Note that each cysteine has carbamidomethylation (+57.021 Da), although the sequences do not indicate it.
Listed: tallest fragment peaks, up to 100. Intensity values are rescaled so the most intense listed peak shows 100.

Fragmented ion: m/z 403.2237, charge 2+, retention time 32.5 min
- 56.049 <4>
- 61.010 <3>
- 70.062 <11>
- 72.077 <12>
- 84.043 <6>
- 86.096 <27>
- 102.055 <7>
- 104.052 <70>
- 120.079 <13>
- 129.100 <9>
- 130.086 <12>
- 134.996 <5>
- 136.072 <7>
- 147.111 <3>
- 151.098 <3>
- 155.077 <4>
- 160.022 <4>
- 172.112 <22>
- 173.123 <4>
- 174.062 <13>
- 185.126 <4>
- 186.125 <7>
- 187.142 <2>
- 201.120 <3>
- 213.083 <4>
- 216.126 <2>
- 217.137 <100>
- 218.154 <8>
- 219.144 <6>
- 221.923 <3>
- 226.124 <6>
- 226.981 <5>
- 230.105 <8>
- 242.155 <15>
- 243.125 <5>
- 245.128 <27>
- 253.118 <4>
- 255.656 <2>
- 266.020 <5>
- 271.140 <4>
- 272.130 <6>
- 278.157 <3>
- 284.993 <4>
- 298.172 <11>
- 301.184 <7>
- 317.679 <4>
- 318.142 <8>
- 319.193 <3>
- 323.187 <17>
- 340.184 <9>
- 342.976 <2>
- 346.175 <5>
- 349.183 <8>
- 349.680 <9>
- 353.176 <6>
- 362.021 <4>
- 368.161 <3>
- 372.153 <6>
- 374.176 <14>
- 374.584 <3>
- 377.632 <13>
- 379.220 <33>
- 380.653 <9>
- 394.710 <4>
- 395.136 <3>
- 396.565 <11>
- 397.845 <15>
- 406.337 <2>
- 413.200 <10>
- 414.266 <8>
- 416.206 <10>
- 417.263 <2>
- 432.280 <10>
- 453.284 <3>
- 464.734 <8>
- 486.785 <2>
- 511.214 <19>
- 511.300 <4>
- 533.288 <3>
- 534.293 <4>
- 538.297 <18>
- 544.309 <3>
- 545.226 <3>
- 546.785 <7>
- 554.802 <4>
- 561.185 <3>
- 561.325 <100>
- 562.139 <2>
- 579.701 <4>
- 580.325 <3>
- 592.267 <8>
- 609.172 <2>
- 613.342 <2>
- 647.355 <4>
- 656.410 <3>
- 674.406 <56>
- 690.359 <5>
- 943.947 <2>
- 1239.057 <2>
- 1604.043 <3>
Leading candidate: MIEITAK
Posterior probability: 90%
Competing matches: nothing close
Modifications: none
Theoretical neutral mass: 804.4415 Da
Matched intensity: 48%
From protein: Prefoldin subunit 1 (L484_003921, W9RLK5)
Neutral mass: 804.433 Da
Order not shown by the fragments: none
Labelled peaks: [(84.043, "Imm-E-H2O"), (86.096, "Imm-L/I"), (102.055, "Imm-E"), (104.052, "Imm-M"), (130.086, "y1-NH3"), (147.111, "y1"), (201.120, "y2-NH3"), (217.137, "a2"), (218.154, "y2"), (245.128, "b2"), (301.184, "y3-H2O"), (319.193, "y3"), (346.175, "a3"), (374.176, "b3"), (394.710, "parent-NH3++"), (414.266, "y4-H2O"), (432.280, "y4"), (561.325, "y5"), (656.410, "y6-H2O"), (674.406, "y6")]

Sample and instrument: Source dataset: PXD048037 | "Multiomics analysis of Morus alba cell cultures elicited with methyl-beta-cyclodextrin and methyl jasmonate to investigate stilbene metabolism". In terms of species, the sample is from Morus alba. Sample conditions: material: suspension culture cells; extract: total protein, phenol extraction, tryptic digest. Proteolysis: trypsin. Peptides were fragmented with CID and the spectra were recorded on 6550 iFunnel Q-TOF LC/MS.